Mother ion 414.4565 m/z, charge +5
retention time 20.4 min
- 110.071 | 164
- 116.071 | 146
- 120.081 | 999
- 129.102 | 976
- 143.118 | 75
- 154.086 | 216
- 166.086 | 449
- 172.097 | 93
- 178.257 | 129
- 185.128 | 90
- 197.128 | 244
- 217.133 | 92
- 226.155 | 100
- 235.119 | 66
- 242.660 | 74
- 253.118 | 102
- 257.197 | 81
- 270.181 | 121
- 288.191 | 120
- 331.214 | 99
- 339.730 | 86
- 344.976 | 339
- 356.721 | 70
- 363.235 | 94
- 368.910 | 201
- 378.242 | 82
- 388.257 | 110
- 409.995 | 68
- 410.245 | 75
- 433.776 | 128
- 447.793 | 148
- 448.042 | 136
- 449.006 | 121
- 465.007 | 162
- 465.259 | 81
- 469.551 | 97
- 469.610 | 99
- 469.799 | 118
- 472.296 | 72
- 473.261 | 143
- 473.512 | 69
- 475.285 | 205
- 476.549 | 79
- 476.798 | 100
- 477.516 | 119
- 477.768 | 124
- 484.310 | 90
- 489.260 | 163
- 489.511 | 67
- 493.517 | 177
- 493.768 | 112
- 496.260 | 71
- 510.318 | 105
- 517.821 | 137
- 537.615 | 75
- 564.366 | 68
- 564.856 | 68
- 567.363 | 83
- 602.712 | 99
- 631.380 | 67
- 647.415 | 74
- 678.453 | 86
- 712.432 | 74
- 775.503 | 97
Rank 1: PHRKKKPFIEKKKAVSF
Estimated confidence: very high
Modifications: none
Calculated monoisotopic mass: 2067.2469 Da
Precursor error: -0.4 ppm
Share of listed intensity explained: 26%
Bonds covered: 8 of 16
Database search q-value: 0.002
From protein: Protein LTV1 homolog (LTV1, Q96GA3)
Position in protein: 2-18
Stretches of unproven order: P1-H2, R3-K5, P7-F8, K11-V15
Fragment ions: 166.086 -> y1, 253.118 -> y2, 235.119 -> b2, 647.415 -> b5, 775.503 -> b6, 388.257 -> b6^2, 510.318 -> b8^2, 378.242 -> b9^3, 631.380 -> b10^2, 517.821 -> precursor^4, 110.071 -> imm H, 120.081 -> imm F

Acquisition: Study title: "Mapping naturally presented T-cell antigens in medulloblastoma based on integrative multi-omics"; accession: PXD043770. The origin of the sample is Homo sapiens. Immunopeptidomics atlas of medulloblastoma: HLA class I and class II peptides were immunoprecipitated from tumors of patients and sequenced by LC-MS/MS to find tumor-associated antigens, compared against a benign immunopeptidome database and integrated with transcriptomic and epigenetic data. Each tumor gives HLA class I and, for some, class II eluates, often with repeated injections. The peptides were not produced by a protease digestion step. Instrument: Orbitrap Fusion Lumos (fragmentation by HCD).